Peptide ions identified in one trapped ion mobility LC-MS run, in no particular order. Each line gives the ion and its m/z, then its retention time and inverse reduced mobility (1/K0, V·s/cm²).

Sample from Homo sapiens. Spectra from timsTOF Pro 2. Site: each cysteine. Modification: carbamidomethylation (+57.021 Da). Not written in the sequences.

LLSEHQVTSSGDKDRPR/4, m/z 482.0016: 26.8 min, 1/K0 0.798
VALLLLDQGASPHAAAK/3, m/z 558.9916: 65.0 min, 1/K0 0.897
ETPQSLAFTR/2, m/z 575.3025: 51.9 min, 1/K0 0.922
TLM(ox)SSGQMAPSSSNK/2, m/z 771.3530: 31.6 min, 1/K0 1.015
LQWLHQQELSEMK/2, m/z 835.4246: 61.2 min, 1/K0 1.139
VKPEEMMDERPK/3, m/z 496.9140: 35.7 min, 1/K0 0.813
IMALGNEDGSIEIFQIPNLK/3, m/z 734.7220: 98.5 min, 1/K0 1.012
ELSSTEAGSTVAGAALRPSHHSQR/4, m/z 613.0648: 40.5 min, 1/K0 0.951
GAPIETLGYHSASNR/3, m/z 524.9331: 44.1 min, 1/K0 0.863
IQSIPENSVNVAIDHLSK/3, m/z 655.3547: 68.1 min, 1/K0 0.939
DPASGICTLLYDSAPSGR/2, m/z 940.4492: 81.4 min, 1/K0 1.146
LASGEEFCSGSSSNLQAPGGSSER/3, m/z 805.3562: 53.5 min, 1/K0 0.976
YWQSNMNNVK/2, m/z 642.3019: 41.9 min, 1/K0 0.972
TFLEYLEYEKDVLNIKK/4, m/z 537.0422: 85.4 min, 1/K0 0.829
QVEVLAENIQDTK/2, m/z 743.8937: 57.0 min, 1/K0 1.042
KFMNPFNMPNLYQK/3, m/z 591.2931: 76.0 min, 1/K0 0.858
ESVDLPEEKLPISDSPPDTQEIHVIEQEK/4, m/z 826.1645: 76.8 min, 1/K0 1.052